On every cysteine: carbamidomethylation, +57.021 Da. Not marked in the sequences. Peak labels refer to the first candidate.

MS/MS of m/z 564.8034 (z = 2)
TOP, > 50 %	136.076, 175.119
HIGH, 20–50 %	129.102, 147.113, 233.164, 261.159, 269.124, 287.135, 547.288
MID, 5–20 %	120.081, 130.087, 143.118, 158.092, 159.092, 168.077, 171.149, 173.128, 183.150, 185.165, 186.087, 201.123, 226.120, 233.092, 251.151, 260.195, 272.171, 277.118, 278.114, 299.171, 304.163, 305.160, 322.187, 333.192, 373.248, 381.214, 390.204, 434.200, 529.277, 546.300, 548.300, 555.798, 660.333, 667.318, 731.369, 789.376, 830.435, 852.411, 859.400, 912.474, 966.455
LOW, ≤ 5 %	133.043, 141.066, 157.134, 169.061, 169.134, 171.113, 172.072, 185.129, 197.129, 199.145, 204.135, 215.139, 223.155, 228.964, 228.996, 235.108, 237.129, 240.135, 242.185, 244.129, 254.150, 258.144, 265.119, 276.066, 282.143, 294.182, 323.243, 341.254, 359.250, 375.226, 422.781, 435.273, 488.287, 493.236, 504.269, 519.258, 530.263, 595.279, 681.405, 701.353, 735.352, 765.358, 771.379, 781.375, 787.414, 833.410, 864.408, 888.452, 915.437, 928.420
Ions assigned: {"y1 +K": 147.113, "y2 +G": 204.135, "y3 +G": 261.159, "y5 +NI": 488.287, "y7 +GD": 660.333, "y8 +A": 731.369, "y9 +V": 830.435, "b2 +QG": 186.087, "b3 +I": 299.171, "y1-H2O": 129.102, "y1-NH3": 130.087, "y3-NH3": 244.129, "b2-H2O": 168.077, "b2-NH3": 169.061, "b3-NH3": 282.143, "b4-NH3": 381.214, "a2": 158.092, "parent-H2O++": 555.798}
Matches:
1) QGIVAGDNIGGK (confidence 0.99)
Chemical formula: C47H81N15O17 | Theoretical neutral mass: 1127.5935 Da | Precursor error: -1.1 ppm | Share of listed intensity explained: 23% | Bonds covered: 8 of 11 | Precursor neutral mass: 1127.592 Da
Looks chimeric with: YNANYEDLK, charge 2, m/z 565.26; its peaks: y2 260.195, b2 278.114, y3 375.226, y4 504.269, y6 781.375, y7 852.411, y8 966.455

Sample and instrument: The sample: organism: Metallosphaera javensis; material: whole cells; treatment: none (host monoculture). Digestion of the proteins employed trypsin. Acquisition: HCD on Orbitrap Exploris 480.